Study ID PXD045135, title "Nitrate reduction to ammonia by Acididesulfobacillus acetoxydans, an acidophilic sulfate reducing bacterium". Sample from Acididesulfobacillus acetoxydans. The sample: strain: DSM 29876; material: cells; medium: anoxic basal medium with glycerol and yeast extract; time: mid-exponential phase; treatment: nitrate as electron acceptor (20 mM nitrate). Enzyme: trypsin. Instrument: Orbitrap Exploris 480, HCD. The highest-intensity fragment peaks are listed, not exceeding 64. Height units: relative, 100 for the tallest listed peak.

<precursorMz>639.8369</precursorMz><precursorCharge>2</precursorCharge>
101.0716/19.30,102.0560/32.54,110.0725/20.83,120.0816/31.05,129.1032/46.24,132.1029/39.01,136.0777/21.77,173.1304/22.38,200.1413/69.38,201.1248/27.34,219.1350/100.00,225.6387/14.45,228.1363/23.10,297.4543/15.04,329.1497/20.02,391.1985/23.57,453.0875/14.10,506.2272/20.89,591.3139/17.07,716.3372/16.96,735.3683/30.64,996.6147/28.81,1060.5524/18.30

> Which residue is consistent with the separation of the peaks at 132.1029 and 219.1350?
Spacing 87.0321 -> serine (S), residue mass 87.0320.

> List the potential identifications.
NLYDLAEQLSI (confidence 0.99)

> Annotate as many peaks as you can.
y(2) (219.1350); a(2) (200.1413); y(1) (132.1029); imm(E) (102.0560); y(2)-H2O (201.1248); b(3) (391.1985); b(2) (228.1363); imm(Y) (136.0777); b(4) (506.2272); int AEQ (329.1497); imm(Q) (101.0716)

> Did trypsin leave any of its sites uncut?
Missed sites: 0.

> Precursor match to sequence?
The theoretical m/z is 639.8324, which gives an error of +7.0 ppm.

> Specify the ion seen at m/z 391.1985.
The identity of the m/z 391.1985 peak is b(3): the first 3 residues (NLY), charge 1+.

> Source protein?
ATP-dependent 6-phosphofructokinase (pfkA, A0A8S0Y2V6), residues 313 to 323.